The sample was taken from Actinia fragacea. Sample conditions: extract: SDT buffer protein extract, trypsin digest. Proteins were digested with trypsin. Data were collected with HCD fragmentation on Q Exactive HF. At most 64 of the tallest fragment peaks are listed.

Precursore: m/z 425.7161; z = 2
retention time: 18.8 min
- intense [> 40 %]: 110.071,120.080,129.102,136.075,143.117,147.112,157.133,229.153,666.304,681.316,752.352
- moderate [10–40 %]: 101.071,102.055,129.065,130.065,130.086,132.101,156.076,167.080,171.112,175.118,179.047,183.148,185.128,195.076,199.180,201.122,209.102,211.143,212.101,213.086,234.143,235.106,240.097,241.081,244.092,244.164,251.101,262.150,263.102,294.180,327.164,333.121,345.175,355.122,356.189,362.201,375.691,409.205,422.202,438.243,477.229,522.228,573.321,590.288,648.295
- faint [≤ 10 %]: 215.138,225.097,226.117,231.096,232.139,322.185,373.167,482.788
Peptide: AIEQDFK - 95%
Mods: none; Elemental formula: C38H59N9O13; Monoisotopic mass: 849.4232 Da; Error: -6.6 ppm; Cleavages seen: 4 of 6; Cleavage: one end was not made by the enzyme
Peak assignments:
ion	m/z
a2	157.133
y1-H2O	129.102
F immonium	120.080
y5	666.304
y1	147.112
y2	294.180
E immonium	102.055
y1-NH3	130.086
b2	185.128
y5-H2O	648.295
y3	409.205
Q immonium	101.071